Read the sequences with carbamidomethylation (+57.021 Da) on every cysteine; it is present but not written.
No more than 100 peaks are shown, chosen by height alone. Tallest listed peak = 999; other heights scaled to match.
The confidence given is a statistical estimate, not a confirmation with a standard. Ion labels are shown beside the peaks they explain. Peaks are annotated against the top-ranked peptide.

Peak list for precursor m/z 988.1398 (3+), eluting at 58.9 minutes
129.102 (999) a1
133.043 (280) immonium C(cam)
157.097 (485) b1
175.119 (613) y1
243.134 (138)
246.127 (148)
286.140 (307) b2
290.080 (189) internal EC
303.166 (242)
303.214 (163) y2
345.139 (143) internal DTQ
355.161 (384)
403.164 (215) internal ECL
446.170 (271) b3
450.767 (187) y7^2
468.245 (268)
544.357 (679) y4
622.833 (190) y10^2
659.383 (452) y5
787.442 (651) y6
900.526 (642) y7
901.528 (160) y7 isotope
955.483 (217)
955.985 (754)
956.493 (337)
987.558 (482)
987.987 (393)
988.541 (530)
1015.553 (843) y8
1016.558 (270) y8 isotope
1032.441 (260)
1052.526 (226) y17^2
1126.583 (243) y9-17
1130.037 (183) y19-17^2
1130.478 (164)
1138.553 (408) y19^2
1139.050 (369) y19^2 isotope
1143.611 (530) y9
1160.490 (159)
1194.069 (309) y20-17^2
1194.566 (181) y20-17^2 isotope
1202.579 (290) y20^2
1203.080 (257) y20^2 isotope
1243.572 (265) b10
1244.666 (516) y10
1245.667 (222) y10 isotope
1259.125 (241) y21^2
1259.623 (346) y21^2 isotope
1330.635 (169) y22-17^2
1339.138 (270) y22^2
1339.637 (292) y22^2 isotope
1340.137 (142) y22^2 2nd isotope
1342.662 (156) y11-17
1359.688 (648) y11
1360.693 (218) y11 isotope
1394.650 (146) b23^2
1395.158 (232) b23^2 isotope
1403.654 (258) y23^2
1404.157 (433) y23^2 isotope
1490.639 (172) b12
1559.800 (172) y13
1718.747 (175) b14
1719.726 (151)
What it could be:
#1 (carb)-IECLQGDRDLCSLDTQDLQDQLKR 99%
Modified residues: carbamylation on the N-terminus | Elemental formula: C119H200N38O46S2 | Share of listed intensity explained: 77% | Cleavages seen: 19 of 23 | Taxon: Homo sapiens | Measured neutral mass: 2961.398 Da

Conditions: Origin (species): Homo sapiens. Sample details: clinical group: histologically normal; time: adult; material: natural killer cells; extract: basic reversed-phase peptide fractionation; method: basic reversed-phase fractionation, LTQ Orbitrap Elite; fraction: 12. Protease for the digest: trypsin. The peptide ions were fragmented by HCD.